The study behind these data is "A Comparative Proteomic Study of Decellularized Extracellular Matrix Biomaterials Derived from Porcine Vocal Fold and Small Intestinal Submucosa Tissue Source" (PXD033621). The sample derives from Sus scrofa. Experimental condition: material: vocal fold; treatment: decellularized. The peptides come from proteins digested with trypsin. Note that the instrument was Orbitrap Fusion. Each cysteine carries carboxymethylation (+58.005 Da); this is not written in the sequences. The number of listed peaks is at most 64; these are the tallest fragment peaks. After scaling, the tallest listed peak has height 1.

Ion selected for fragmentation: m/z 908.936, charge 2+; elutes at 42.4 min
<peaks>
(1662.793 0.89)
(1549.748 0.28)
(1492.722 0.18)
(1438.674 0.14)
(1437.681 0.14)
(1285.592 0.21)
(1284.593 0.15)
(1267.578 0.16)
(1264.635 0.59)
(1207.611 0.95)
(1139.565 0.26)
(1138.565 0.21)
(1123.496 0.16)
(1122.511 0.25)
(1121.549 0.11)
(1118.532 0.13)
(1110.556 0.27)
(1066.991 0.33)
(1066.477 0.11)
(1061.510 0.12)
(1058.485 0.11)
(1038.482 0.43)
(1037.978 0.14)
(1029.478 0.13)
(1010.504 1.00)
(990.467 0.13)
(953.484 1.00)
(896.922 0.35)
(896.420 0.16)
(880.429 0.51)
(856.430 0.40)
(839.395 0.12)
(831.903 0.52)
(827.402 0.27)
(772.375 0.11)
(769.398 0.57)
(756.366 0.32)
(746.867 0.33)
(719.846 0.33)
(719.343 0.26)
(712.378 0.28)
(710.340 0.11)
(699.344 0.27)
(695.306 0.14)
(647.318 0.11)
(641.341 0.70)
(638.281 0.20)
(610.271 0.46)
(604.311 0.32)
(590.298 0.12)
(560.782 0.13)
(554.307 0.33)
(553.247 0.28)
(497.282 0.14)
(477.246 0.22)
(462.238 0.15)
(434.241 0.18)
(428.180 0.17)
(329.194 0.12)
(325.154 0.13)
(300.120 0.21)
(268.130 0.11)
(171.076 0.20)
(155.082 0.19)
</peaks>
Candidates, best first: {"GPP(ox)GPMGPP(ox)GLAGPPGESGR": 0.75}
Measured neutral mass: 1815.857 Da
Annotated peaks: 155.08 b2+ | 171.08 internal P(ox)G | 268.13 b3+ | 325.15 b4+ | 428.18 internal PGESG | 462.24 y10-NH3++ | 553.25 b6+ | 604.31 y13++ | 610.27 b7+ | 699.34 y7+ | 746.87 y16++ | 756.37 y8+ | 827.40 y9+ | 831.90 y18++ | 880.43 y19++ | 990.47 b11+ | 1061.51 b12+ | 1110.56 y12+ | 1118.53 b13+ | 1207.61 y13+ | 1264.64 y14+ | 1492.72 y16+ | 1549.75 y17+ | 1662.79 y18+